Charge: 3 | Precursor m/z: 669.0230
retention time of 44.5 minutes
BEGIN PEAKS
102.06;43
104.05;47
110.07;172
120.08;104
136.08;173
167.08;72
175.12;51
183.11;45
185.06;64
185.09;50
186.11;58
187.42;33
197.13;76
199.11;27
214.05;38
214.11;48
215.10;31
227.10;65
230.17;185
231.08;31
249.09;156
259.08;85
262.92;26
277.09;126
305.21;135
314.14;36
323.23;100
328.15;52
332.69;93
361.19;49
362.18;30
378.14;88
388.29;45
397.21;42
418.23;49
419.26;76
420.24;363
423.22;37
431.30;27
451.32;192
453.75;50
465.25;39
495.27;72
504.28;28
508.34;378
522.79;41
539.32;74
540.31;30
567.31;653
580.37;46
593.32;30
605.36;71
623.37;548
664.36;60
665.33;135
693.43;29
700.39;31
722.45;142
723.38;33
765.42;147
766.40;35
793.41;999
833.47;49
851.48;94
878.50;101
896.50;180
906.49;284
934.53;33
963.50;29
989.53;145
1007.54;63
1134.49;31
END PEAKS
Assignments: 451.32 y1 +K[TMTpro] | 508.34 y2 +G | 623.37 y3 +D | 722.45 y4 +V | 851.48 y5 +E | 420.24 b1 +[TMTpro]-D | 567.31 b2 +F | 664.36 b3 +P | 793.41 b4 +E | 906.49 b5 +L | 1007.54 b6 +T | 605.36 y3-H2O | 833.47 y5-H2O | 989.53 b6-H2O | 539.32 a2 | 765.42 a4 | 878.50 a5 | 199.11 int(PE-CO) | 215.10 int(VD) | 227.10 int(PE) | 231.08 int(TM[Oxidation]-H2O) | 249.09 int(TM[Oxidation]) | 259.08 int(M[Oxidation]E-H2O) | 277.09 int(M[Oxidation]E) | 362.18 int(LTM[Oxidation]) | 378.14 int(TM[Oxidation]E) | 102.06 immonium E | 104.05 immonium M | 120.08 immonium F | 305.21 tag ion
Peptide call: [TMTpro]-DFPELTM[Oxidation]EVDGK[TMTpro]
Certainty: near certain, 99%
Mass error: +5.0 ppm | Bonds covered: 11 of 11 | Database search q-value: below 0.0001 | Observed mass: 2004.047 Da | Order taken from the database: none

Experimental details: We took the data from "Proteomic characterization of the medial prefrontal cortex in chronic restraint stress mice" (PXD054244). The sample was obtained from Mus musculus. Enzyme: trypsin. The mass spectrometer was Orbitrap Fusion Lumos.